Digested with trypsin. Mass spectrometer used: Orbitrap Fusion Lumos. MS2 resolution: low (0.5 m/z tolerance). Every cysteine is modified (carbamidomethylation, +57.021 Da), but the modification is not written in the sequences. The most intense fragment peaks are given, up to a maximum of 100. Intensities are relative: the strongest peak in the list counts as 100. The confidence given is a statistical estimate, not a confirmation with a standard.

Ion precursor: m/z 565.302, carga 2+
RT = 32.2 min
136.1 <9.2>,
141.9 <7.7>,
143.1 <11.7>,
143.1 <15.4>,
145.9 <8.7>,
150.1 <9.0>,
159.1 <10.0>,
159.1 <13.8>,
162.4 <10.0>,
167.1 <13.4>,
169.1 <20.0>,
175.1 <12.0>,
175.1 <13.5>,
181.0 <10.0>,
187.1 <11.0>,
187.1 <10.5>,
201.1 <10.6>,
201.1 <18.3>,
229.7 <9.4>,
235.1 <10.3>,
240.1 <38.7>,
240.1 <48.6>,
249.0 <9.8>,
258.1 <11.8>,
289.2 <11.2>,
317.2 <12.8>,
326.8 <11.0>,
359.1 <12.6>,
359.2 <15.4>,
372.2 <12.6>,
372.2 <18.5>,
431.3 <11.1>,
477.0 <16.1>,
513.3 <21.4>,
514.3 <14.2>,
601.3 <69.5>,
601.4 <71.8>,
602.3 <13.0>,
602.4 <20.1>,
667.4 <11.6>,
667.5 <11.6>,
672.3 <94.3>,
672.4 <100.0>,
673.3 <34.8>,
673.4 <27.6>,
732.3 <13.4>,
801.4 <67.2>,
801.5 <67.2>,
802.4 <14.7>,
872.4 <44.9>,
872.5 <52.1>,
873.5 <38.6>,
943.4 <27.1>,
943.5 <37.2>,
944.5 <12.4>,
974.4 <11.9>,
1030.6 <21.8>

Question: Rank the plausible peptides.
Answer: VSAAEAGVQAAR
Confidence in the match: very high

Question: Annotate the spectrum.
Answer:
mz,ion
672.4,y7
601.4,y6
801.5,y8
872.5,y9
240.1,b3-H2O
943.5,y10
673.3,y7 isotope
1030.6,y11
169.1,b2-H2O
802.4,y8 isotope
159.1,a2
175.1,y1
602.3,y6 isotope
317.2,y3
944.5,y10 isotope
258.1,b3
667.4,b8-H2O
187.1,b2

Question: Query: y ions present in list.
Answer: y1, y3, y6, y7, y8, y9, y10 and y11.